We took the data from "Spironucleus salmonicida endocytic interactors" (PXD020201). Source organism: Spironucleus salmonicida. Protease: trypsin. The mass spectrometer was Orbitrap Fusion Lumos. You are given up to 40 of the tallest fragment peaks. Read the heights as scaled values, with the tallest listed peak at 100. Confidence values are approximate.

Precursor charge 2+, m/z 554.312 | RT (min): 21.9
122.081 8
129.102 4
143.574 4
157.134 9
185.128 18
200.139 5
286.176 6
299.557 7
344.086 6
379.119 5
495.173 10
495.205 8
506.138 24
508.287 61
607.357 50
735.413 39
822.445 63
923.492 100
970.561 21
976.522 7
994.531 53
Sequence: IATSQVGYLR
ID confidence: 99%
PTMs: none
Elemental formula: C49H82N14O15
Calculated mass: 1106.6084 Da
Explained intensity: 80%
Bond coverage: 6 of 9
Protein's organism: Spironucleus salmonicida
Order taken from the database: G7-R10
Fragment assignments:
122.081 8 unassigned
129.102 4 unassigned
143.574 4 unassigned
157.134 9 a2
185.128 18 b2
200.139 5 unassigned
286.176 6 b3
299.557 7 unassigned
344.086 6 unassigned
379.119 5 unassigned
495.173 10 unassigned
495.205 8 unassigned
506.138 24 unassigned
508.287 61 y4
607.357 50 y5
735.413 39 y6
822.445 63 y7
923.492 100 y8
970.561 21 unassigned
976.522 7 y9-H2O
994.531 53 y9